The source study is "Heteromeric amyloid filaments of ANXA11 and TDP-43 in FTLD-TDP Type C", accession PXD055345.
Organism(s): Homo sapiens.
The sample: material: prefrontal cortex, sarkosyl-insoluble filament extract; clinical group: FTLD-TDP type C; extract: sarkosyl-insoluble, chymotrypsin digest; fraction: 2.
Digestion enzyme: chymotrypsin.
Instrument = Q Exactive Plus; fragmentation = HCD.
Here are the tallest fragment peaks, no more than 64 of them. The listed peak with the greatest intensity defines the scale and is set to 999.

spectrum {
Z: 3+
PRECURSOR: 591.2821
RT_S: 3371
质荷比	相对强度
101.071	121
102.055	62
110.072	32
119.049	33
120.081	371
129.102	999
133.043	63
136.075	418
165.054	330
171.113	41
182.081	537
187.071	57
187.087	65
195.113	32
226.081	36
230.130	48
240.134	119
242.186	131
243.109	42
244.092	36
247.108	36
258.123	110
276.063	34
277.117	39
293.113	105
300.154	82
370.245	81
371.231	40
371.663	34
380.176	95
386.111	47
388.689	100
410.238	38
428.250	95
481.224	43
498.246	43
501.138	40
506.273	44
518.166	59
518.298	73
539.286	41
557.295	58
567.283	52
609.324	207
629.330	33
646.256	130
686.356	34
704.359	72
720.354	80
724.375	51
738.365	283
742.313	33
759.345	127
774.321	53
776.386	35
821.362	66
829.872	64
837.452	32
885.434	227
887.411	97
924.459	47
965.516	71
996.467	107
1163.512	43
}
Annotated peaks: {"101.071": "imm(Q)", "102.055": "imm(E)", "120.081": "imm(F)", "133.043": "imm(C(cam))", "136.075": "imm(Y)", "171.113": "LG internal", "182.081": "y1", "187.071": "GE internal", "242.186": "b2", "243.109": "QN internal", "244.092": "DQ internal", "276.063": "C[+57.0215]D internal", "277.117": "FE internal", "293.113": "y2-H2O", "300.154": "LGE internal", "370.245": "b3", "371.231": "EKL internal", "371.663": "b6-NH3 2+", "380.176": "b6 2+", "428.250": "EKLG internal", "481.224": "y4", "498.246": "y8-H2O 2+", "518.166": "QNC[+57.0215]D internal", "518.298": "FEKL internal", "609.324": "y5", "720.354": "y6-H2O", "738.365": "y6", "742.313": "b6-NH3", "759.345": "b6", "821.362": "y13-NH3 2+", "829.872": "y13 2+", "885.434": "y7", "996.467": "y8-NH3", "1163.512": "b9"}
Plausible peptides: {"IKQNC[+57.0215]DQFEKLGEY": "very strong, 99%"}
PTMs: carbamidomethylation on C5 | Formula: C77H118N20O26S | Calculated monoisotopic mass: 1770.8247 Da | Precursor mass error: -0.1 ppm | Backbone bonds with an ion: 9 of 13 | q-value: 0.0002 | Organism: Bos taurus | Neutral mass: 1770.824 Da | Order not fixed by the main ion series: N4-D6, L11-E13